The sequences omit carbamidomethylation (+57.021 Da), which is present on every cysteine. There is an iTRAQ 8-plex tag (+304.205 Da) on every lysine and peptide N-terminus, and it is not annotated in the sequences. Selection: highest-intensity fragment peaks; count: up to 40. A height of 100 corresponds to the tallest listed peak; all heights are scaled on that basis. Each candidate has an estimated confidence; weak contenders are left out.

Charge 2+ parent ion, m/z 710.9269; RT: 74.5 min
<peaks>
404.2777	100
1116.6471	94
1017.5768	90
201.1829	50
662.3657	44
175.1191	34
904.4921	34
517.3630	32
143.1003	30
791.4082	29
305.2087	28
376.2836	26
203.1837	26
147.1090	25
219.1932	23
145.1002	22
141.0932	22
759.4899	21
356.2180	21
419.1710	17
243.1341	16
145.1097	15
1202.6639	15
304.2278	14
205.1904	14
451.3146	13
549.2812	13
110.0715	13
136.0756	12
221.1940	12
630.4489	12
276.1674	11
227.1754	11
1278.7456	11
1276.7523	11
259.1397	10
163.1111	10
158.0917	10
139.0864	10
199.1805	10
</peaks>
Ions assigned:
| m/z | ion |
|---|---|
| 175.1191 | y1 +R |
| 276.1674 | y2 +T |
| 549.2812 | y4 +LC |
| 662.3657 | y5 +I |
| 791.4082 | y6 +E |
| 904.4921 | y7 +I |
| 1017.5768 | y8 +L |
| 404.2777 | b1 +V |
| 517.3630 | b2 +L |
| 630.4489 | b3 +I |
| 759.4899 | b4 +E |
| 158.0917 | y1-17 |
| 259.1397 | y2-17 |
| 419.1710 | y3-17 |
| 376.2836 | a1 |
| 199.1805 | internal LI-28 |
| 227.1754 | internal LI |
| 243.1341 | internal IE |
| 356.2180 | internal LIE |
Ranking:
- VLIEILCTR | confident, 99%
Molecular formula: C56[13C]7H113N16[15N]O17S | Calculated monoisotopic mass: 1419.8426 Da | Bonds covered: 7 of 8 | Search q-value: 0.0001 | From protein: Annexin A7 (ANXA7, P20073) | Location: 279-287 | Organism: Homo sapiens | Order not shown by the fragments: L6-C7

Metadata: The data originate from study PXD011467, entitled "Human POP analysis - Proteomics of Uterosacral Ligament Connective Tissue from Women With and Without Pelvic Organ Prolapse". Species of origin: Homo sapiens. The sample: material: uterosacral ligament connective tissue. The protease here was trypsin. The instrument in this experiment was Q Exactive.